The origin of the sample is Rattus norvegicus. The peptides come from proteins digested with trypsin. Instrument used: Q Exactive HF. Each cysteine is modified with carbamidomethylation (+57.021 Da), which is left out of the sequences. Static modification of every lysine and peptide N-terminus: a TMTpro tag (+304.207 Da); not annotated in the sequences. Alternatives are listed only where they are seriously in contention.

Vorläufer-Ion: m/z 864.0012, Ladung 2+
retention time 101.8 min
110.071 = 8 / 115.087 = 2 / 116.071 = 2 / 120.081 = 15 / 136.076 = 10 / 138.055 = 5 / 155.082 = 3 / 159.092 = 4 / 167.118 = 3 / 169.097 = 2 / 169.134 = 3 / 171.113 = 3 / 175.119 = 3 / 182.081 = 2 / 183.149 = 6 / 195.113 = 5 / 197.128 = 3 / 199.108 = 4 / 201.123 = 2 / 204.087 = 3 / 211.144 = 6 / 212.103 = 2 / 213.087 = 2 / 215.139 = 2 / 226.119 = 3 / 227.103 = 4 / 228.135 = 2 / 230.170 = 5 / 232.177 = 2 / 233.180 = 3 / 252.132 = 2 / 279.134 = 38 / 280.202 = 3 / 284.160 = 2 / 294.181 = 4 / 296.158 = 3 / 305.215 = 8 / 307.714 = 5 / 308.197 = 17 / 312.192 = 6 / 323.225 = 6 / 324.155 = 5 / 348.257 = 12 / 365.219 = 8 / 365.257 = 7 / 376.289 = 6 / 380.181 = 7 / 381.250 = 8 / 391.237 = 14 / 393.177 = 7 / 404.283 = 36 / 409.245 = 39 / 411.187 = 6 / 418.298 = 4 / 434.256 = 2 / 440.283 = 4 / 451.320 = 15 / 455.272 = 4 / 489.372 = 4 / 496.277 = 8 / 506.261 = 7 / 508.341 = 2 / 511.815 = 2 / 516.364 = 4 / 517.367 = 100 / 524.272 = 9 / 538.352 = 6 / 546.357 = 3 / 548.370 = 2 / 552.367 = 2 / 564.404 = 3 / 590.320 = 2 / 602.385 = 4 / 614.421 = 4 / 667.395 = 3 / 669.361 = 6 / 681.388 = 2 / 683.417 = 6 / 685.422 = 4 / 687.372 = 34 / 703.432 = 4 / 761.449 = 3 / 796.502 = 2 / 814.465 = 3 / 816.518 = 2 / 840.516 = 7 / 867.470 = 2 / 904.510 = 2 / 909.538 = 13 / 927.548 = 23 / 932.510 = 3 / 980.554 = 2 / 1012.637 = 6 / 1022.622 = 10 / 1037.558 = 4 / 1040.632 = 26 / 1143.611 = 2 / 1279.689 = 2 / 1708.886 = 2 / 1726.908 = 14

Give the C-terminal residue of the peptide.
Y, that is, tyrosine.

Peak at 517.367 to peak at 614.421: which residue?
The interval measures 97.054 and matches proline (P), residue mass 97.053.

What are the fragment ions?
{"136.076": "imm. Y", "167.118": "int(PP-CO)", "171.113": "int(TP-CO)", "182.081": "y1", "183.149": "int(IP-CO)", "195.113": "int(PP)", "197.128": "int(LT-H2O)", "199.108": "int(TP)", "201.123": "int(SL)", "211.144": "int(IP)", "215.139": "int(LT)", "227.103": "int(PE)", "279.134": "y2", "294.181": "int(PLT-H2O)", "305.215": "cleaved tag", "308.197": "int(IPP)", "312.192": "int(PLT)", "324.155": "int(PPE)", "376.289": "a1", "380.181": "y3", "404.283": "b1", "409.245": "int(PPLT)", "411.187": "int(PPES)", "489.372": "a2", "517.367": "b2", "524.272": "int(PPESL)", "590.320": "y5", "614.421": "b3", "669.361": "y6-H2O", "687.372": "y6", "840.516": "b5", "909.538": "b6-H2O", "927.548": "b6", "1012.637": "a7", "1022.622": "b7-H2O", "1040.632": "b7"}

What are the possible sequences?
VIPPESLPPLTPY
Match confidence: 99%
Other candidates: none found

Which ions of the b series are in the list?
b1, b2, b3, b5, b6 and b7.